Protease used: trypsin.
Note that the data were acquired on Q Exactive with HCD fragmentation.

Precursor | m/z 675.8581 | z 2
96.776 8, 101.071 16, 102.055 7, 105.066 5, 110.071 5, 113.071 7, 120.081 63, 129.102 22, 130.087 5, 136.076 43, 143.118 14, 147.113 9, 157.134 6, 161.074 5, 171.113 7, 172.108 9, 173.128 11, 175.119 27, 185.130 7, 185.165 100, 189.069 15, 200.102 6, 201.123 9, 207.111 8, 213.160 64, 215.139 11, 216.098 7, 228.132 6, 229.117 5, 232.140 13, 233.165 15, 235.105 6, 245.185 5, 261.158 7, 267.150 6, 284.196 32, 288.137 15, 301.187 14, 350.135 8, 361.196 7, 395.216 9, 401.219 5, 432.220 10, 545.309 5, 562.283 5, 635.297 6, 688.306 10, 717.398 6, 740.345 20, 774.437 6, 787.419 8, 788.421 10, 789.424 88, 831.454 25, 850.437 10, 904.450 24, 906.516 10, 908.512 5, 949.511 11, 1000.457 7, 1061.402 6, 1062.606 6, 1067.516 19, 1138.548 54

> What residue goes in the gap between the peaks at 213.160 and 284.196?
The separation is 71.036, consistent with alanine (A) at residue mass 71.037.

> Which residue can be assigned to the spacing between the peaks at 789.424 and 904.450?
The gap amounts to 115.026; the matching residue is aspartate (D) at residue mass 115.027.

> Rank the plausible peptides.
VIAYDPFIAADR
Assignment confidence: 99%

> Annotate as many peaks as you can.
y1 at 175.119; y4 at 432.220; y5 at 545.309; y7 at 789.424; y7^2 at 395.216; y8 at 904.450; y9 at 1067.516; y10 at 1138.548; b2 at 213.160; b3 at 284.196; b5 at 562.283; a2 at 185.165; internal IA-CO at 157.134; internal IA at 185.130; internal AY-CO at 207.111; internal FI-CO at 233.165; internal AY at 235.105; internal FI at 261.158; internal AYD at 350.135; F immonium at 120.081; Y immonium at 136.076

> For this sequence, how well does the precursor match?
The m/z should be 675.8563 in theory, so the error is +2.7 ppm.